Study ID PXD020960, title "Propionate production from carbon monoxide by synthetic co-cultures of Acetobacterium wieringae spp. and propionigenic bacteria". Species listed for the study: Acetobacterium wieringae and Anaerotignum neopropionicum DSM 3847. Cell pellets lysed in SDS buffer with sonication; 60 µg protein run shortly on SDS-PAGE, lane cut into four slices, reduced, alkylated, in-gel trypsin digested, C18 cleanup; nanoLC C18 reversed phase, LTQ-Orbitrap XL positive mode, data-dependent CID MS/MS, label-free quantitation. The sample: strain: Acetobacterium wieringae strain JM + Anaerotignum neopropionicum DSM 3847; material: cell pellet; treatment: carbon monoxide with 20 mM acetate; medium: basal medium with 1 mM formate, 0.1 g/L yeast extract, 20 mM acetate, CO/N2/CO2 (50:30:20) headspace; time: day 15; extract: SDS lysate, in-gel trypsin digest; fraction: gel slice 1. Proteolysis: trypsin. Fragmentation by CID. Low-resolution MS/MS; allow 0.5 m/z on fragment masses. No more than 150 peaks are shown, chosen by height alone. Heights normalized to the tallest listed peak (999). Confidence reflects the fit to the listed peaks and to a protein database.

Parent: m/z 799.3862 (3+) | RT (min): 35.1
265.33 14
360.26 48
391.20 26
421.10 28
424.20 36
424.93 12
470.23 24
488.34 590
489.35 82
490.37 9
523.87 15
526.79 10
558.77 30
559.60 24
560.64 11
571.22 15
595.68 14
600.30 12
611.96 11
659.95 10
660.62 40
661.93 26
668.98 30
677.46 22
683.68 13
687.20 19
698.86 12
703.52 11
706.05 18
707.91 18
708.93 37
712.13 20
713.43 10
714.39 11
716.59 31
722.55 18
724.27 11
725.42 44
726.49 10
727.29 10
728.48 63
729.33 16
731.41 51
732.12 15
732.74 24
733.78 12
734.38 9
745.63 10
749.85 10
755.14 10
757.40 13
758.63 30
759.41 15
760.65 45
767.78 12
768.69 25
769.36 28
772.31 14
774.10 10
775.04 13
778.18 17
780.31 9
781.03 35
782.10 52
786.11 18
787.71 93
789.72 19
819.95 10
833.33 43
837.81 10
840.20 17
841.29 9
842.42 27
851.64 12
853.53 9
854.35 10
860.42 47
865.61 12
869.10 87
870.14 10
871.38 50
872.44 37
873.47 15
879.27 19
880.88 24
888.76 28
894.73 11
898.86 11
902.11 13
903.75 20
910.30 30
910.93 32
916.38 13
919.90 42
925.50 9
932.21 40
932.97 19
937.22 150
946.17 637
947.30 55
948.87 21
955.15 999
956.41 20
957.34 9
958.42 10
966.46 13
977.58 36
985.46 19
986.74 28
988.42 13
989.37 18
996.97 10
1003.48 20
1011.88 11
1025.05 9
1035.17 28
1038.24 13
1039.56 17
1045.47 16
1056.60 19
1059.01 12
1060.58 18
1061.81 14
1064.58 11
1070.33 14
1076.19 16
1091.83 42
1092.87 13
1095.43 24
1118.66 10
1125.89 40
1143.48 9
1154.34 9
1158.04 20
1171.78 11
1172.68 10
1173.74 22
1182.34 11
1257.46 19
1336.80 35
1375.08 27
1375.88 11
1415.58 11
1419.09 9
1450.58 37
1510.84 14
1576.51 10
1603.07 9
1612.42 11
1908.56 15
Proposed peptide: C(+57.02)PYISEESKELLSEATAPPM(+15.99)K
Certainty: 99%
Monoisotopic mass: 2395.1287 Da
Matched intensity: 53%
Bonds covered: 12 of 20
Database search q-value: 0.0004
Stretches of unproven order: C1-Y3, E6-E10, T16-A17, P19-M20
Explained peaks:
mz,ion
391.20,y3
488.34,y4
731.41,y7
860.42,y8
1173.74,y11
888.76,y16++
932.21,y17++
421.10,b3
1336.80,b11
668.98,b11++
725.42,b12++
833.33,b14++
869.10,b15++
955.15,b17++
1003.48,b18++
1125.89,b20++
470.23,y4-H2O
842.42,y8-H2O
946.17,b17-H2O++
489.35,y4 M+1